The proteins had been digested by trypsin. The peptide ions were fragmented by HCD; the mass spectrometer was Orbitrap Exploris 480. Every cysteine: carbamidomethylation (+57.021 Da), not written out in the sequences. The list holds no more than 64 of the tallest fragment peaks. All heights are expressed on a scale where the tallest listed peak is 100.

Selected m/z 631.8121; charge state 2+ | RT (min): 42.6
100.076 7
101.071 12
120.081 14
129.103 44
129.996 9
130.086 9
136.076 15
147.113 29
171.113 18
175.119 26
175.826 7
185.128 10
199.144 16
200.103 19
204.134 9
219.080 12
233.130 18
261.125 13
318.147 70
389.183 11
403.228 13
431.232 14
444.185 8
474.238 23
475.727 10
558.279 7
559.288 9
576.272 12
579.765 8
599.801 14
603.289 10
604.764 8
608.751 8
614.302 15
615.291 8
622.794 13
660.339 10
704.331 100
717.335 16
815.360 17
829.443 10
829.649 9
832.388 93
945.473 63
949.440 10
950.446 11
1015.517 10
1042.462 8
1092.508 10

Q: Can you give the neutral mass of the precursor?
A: 1261.610 Da [(m/z − 1.00728) × 2].

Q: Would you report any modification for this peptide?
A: Yes, modified as follows: oxidation on M3.

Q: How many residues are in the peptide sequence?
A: 13 residues in total.

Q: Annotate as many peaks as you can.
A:
y1 175.119
y6 576.272
y8 704.331
y9 832.388
y10 945.473
y11 1092.508
b2 171.113
b3 318.147
b4 431.232
b5 559.288
y9-NH3 815.360
int(QA) 200.103
int(AM[+15.9949]) 219.080
int(M[+15.9949]I-CO) 233.130
int(M[+15.9949]I) 261.125
int(M[+15.9949]IQ) 389.183
imm(Q) 101.071

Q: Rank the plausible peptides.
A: VAM[+15.9949]IQAGSGAADR [firm, 99%]

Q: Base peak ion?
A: Identity of m/z 704.331: y8 - the last 8 residues (AGSGAADR), charge 1+.

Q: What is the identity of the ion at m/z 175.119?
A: The peak at m/z 175.119 is assigned to y1, which represents the last residue (R), charge 1+.

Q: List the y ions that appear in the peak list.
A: y1, y6, y8, y9, y10 and y11.

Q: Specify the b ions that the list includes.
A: b2, b3, b4 and b5.